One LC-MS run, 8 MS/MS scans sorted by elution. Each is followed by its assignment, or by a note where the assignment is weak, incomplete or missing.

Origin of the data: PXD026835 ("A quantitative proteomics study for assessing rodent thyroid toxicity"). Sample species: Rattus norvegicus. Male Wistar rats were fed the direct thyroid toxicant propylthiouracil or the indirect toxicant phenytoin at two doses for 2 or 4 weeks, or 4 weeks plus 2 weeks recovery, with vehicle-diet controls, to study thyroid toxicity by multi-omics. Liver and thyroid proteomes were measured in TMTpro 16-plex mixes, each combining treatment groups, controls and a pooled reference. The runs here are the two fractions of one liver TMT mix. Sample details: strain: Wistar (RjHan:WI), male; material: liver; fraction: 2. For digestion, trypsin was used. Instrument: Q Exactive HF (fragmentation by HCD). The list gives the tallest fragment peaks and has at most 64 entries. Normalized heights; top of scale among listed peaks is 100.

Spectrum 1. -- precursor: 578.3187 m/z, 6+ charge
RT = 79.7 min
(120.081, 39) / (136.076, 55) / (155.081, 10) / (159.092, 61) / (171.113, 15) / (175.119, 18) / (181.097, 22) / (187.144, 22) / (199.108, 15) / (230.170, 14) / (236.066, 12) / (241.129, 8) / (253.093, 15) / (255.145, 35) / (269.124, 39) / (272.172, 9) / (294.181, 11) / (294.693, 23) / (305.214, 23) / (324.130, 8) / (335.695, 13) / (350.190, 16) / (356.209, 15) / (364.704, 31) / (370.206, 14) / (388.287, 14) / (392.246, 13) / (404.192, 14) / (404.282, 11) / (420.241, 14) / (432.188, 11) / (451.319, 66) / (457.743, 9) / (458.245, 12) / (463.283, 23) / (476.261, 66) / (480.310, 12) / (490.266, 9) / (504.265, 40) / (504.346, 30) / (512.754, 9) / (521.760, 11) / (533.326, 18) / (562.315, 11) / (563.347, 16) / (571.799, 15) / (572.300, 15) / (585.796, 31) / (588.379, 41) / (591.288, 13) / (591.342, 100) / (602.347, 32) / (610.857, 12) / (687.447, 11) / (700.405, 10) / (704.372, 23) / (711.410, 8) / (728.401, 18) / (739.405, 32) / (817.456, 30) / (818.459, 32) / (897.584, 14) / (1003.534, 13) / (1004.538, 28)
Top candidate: [+304.2071]-VM[+15.9949]DHPGNYVEPTIVTGLVHDAPIVHK[+304.2071] selected as M+2 (prob. 60%)
Ions assigned:
136.076: imm Y
294.693: y2++
305.214: tag ion
404.282: b1+
451.319: y1+
533.326: y7-H2O++
588.379: y2+
602.347: y8-NH3++
610.857: y8++
687.447: y3+
739.405: b4-CH4SO+
897.584: y5+

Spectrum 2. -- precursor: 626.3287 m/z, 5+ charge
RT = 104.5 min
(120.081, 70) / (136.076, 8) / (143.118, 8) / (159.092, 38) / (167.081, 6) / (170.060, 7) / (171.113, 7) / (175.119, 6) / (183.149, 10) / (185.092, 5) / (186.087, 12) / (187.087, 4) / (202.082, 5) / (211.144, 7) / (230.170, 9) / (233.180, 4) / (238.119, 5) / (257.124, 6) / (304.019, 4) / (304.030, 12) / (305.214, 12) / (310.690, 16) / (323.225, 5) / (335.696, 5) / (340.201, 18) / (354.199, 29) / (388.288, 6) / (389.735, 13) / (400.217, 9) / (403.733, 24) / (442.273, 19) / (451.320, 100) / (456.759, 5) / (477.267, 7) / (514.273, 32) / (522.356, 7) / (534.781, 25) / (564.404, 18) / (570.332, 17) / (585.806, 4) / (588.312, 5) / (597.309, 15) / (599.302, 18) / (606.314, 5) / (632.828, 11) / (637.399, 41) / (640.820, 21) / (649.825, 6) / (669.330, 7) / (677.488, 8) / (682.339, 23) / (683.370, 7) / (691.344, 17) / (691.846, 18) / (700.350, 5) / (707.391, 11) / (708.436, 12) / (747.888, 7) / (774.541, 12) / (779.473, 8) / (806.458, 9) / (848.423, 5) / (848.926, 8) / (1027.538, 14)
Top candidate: [+304.2071]-HQHVFDETTLNSFMGLGQAAWK[+304.2071] selected as M+2 (prob. 95%)
Elemental formula: C129[13C]14H215N33[15N]4O39S
Intensity explained: 65%
Ions assigned:
120.081: imm F
143.118: int GL-CO
159.092: imm W
171.113: int GL
186.087: int GQ
202.082: int NS
257.124: int GQA
305.214: tag ion
310.690: y2-NH3++
354.199: b3++
403.733: b4++
442.273: b1+
451.320: y1+
477.267: b5++
534.781: b6++
570.332: b2+
599.302: b7++
637.399: y2+
640.820: b8-H2O++
649.825: b8++
691.344: b9-H2O++
691.846: b9-H2O++ isotope
700.350: b9++
707.391: b3+
708.436: y3+
747.888: b10-H2O++
779.473: y4+
806.458: b4+
848.423: b12-H2O++
848.926: b12-H2O++ isotope

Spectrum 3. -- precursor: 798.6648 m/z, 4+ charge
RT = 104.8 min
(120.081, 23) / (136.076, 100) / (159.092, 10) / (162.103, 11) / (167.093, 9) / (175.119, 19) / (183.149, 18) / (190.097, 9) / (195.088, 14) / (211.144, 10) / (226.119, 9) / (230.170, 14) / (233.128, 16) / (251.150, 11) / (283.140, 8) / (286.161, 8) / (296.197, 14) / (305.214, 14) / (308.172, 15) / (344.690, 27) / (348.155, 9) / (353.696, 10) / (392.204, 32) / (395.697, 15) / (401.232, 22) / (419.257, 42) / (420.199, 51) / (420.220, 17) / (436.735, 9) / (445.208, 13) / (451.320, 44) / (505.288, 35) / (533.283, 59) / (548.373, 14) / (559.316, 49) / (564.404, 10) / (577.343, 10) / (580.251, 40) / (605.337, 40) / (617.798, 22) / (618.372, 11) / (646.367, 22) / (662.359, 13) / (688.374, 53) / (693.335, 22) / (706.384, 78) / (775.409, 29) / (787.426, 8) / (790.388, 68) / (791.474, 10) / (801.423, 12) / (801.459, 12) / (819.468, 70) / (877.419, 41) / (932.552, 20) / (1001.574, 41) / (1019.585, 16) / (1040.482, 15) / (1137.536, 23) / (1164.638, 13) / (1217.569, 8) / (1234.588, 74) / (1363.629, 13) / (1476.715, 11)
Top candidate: [+304.2071]-NWTLLSYPGAGHLIEPPYSPLC[+57.0215]SASR selected as M+1 (prob. 99%)
Elemental formula: C139[13C]7H221N35[15N]2O41S
Intensity explained: 73%
Ions assigned:
136.076: imm Y
159.092: imm W
167.093: int GH-CO
175.119: y1+
183.149: int PL-CO
195.088: int GH
211.144: int PL
226.119: int PGA
251.150: int HL
283.140: int PGAG
305.214: tag ion
308.172: int GHL
348.155: int SYP
395.697: y7++
419.257: b1+
420.199: int PGAGH
420.220: y4+
445.208: int PPYS
533.283: int PGAGHL
577.343: a2+
580.251: y5+
605.337: b2+
617.798: y11++
688.374: b3-H2O+
693.335: y6+
706.384: b3+
790.388: y7+
791.474: a4+
801.423: b12++
801.459: b4-H2O+
819.468: b4+
877.419: y8+
932.552: b5+
1001.574: b6-H2O+
1019.585: b6+
1040.482: y9+
1137.536: y10+
1164.638: b7-H2O+
1217.569: y11-NH3+
1234.588: y11+
1363.629: y12+
1476.715: y13+

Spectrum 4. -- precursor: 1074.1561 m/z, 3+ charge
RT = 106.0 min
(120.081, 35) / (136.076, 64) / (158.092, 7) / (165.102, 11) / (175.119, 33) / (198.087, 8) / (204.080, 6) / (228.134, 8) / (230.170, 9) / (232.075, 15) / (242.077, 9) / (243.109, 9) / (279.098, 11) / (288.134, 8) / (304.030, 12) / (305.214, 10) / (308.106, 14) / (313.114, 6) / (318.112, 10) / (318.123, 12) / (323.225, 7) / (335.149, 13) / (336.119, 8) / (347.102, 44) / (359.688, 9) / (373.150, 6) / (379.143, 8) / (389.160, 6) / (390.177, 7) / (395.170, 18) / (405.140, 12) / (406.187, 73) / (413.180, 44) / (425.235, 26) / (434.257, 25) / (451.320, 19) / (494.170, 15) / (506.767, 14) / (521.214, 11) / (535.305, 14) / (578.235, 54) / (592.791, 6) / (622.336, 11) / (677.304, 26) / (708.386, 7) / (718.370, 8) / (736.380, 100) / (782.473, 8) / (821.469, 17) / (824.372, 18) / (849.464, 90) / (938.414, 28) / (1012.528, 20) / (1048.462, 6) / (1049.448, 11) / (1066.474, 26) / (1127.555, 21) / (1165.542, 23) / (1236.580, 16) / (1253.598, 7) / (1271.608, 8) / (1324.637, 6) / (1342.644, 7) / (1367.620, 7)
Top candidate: [+304.2071]-ETSNIYDGSAFC[+57.0215]ADM[+15.9949]AVQNFVGDAC[+57.0215]R selected as M+2 (prob. 90%)
Elemental formula: C128[13C]7H205N35[15N]2O48S3
Intensity explained: 79%
Ions assigned:
120.081: imm F
136.076: imm Y
158.092: y1-NH3+
175.119: y1+
204.080: int C[+57.0215]A-CO
228.134: int NI
232.075: int C[+57.0215]A
243.109: int QN
279.098: int YD
305.214: tag ion
308.106: int FC[+57.0215]
318.123: y2-NH3+
335.149: y2+
336.119: int YDG
347.102: int C[+57.0215]AD
379.143: int AFC[+57.0215]
389.160: y3-NH3+
390.177: int QNF
406.187: y3+
434.257: b1+
494.170: int FC[+57.0215]AD
521.214: y4+
535.305: b2+
578.235: y5+
622.336: b3+
677.304: y6+
708.386: a4+
718.370: b4-H2O+
736.380: b4+
821.469: a5+
824.372: y7+
849.464: b5+
938.414: y8+
1012.528: b6+
1048.462: y9-H2O+
1049.448: y9-NH3+
1066.474: y9+
1127.555: b7+
1165.542: y10+
1236.580: y11+
1253.598: b9-H2O+
1271.608: b9+
1324.637: b10-H2O+
1342.644: b10+

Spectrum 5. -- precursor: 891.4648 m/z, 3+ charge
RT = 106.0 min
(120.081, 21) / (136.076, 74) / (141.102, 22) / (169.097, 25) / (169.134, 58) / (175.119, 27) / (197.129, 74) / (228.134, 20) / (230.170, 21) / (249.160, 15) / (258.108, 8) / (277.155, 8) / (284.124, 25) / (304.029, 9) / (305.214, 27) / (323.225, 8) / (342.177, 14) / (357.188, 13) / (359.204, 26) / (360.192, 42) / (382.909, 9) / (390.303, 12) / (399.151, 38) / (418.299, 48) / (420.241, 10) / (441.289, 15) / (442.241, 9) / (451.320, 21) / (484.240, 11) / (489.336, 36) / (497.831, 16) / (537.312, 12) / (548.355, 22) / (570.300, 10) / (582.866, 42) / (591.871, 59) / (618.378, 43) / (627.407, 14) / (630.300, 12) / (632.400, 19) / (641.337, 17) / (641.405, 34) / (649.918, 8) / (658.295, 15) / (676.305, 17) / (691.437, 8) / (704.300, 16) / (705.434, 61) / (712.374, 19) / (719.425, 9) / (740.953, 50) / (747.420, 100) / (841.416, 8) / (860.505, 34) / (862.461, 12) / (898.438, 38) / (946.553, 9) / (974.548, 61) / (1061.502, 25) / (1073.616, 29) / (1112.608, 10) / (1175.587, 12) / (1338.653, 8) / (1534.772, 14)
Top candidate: [+304.2071]-LAEELNVPVYLYGEAAQM[+15.9949]PSR selected as M+2 (prob. 90%)
Elemental formula: C113[13C]7H189N27[15N]2O37S
Intensity explained: 45%
Ions assigned:
136.076: imm Y
175.119: y1+
258.108: int GEA
305.214: tag ion
342.177: y3-NH3+
359.204: y3+
360.192: int PVY
390.303: a1+
418.299: b1+
442.241: y4-CH4SO+
489.336: b2+
570.300: y5-CH4SO+
618.378: b3+
641.337: y6-CH4SO+
712.374: y7-CH4SO+
719.425: a4+
747.420: b4+
841.416: y8-CH4SO+
860.505: b5+
898.438: y9-CH4SO+
946.553: a6+
974.548: b6+
1061.502: y10-CH4SO+
1073.616: b7+

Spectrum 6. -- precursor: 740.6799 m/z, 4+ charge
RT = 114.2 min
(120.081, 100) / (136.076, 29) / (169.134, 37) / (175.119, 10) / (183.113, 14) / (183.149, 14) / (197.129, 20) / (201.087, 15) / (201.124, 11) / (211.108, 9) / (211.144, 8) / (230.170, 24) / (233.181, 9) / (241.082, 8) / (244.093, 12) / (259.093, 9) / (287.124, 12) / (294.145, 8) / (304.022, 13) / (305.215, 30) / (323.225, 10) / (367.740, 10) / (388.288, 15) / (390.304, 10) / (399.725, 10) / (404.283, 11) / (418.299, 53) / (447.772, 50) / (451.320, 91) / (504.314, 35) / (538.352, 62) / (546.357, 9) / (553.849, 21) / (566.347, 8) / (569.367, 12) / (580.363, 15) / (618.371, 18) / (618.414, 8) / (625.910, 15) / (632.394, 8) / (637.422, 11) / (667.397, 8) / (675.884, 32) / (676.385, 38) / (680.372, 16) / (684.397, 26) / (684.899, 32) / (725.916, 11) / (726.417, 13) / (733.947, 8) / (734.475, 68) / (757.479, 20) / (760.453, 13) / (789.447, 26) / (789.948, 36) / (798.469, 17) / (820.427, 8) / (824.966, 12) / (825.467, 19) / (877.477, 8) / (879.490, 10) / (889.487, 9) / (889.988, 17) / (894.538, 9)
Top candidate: [+304.2071]-LPLEHLVEDQVAEVTFVPVSK[+304.2071] selected as M+2 (prob. 99%)
Elemental formula: C124[13C]14H223N27[15N]4O39
Intensity explained: 68%
Ions assigned:
120.081: imm F
169.134: int VP-CO
183.113: int VT-H2O
183.149: int PL-CO
197.129: int VP
201.087: int AE
201.124: int VT
211.144: int PL
244.093: int DQ
305.215: tag ion
367.740: y4++
390.304: a1+
418.299: b1+
447.772: b5++
451.320: y1+
504.314: b6++
538.352: y2+
553.849: b7++
618.371: b8++
637.422: y3+
675.884: b9++
676.385: b9++ isotope
734.475: y4+
757.479: b4+
789.447: b11++
789.948: b11++ isotope
824.966: b12++
825.467: b12++ isotope
889.487: b13++
889.988: b13++ isotope
894.538: b5+

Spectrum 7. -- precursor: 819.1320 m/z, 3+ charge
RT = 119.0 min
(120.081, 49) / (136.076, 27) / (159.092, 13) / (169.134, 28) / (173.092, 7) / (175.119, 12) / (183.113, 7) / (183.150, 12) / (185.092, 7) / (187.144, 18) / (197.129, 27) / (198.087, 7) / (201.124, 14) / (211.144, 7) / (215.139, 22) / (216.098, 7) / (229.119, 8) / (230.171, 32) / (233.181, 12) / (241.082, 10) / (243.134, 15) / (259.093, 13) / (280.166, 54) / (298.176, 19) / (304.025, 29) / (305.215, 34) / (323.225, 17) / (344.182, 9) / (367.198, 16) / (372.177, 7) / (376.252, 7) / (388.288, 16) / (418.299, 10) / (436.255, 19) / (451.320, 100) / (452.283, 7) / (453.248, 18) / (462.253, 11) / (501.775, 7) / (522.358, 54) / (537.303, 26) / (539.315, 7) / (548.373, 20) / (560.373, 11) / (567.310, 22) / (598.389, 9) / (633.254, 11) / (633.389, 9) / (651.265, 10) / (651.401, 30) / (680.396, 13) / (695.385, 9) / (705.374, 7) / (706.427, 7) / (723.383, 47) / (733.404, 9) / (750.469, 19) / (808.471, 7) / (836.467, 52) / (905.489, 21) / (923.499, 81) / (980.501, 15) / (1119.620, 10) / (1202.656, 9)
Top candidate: [+304.2071]-MTWISPVTLEELVEAK[+304.2071] selected as M+1 (prob. 99%)
Elemental formula: C100[13C]14H186N20[15N]4O32S
Intensity explained: 64%
Ions assigned:
159.092: imm W
169.134: int PV-CO
183.113: int IS-H2O
185.092: int SP
187.144: int TL-CO
197.129: int PV
201.124: int IS
215.139: int TL
229.119: int VE
241.082: int EE-H2O
243.134: int LE
259.093: int EE
280.166: int ISP-H2O
298.176: int ISP
305.215: tag ion
344.182: int TLE
372.177: int LEE
436.255: b1+
451.320: y1+
522.358: y2+
537.303: b2+
633.389: y3-H2O+
651.401: y3+
695.385: a3+
705.374: b3-H2O+
723.383: b3+
750.469: y4+
808.471: a4+
836.467: b4+
905.489: b5-H2O+
923.499: b5+
1119.620: b7+
1202.656: b8-H2O+

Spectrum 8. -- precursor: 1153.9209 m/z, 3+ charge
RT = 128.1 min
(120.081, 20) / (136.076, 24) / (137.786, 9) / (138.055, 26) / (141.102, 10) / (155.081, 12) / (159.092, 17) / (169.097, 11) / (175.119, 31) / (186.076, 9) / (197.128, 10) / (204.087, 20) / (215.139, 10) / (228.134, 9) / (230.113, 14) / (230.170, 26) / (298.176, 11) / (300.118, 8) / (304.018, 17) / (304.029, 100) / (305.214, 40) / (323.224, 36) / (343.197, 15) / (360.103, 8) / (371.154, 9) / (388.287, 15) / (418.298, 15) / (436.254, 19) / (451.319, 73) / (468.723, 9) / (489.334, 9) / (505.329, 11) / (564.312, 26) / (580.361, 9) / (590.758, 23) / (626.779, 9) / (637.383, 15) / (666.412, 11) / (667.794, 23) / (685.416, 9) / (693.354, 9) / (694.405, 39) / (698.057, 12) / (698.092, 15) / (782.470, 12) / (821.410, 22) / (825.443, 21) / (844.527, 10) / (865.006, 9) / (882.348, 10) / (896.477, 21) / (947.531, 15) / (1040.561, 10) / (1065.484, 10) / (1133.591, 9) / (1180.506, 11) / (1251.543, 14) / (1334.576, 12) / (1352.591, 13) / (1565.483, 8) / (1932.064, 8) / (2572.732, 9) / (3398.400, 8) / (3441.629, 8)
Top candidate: [+304.2071]-MQEQDEDATLTQLATAWVNLAMGGEK[+304.2071] selected as M+1 (prob. 98%)
Elemental formula: C136[13C]14H242N34[15N]4O50S2
Intensity explained: 36%
Ions assigned:
159.092: imm W
305.214: tag ion
343.197: int LTQ
360.103: int DED
436.254: b1+
451.319: y1+
564.312: b2+
580.361: y2+
637.383: y3+
693.354: b3+
694.405: y4+
821.410: b4+
825.443: y5+
896.477: y6+
1065.484: b6+
1180.506: b7+
1251.543: b8+
1334.576: b9-H2O+
1352.591: b9+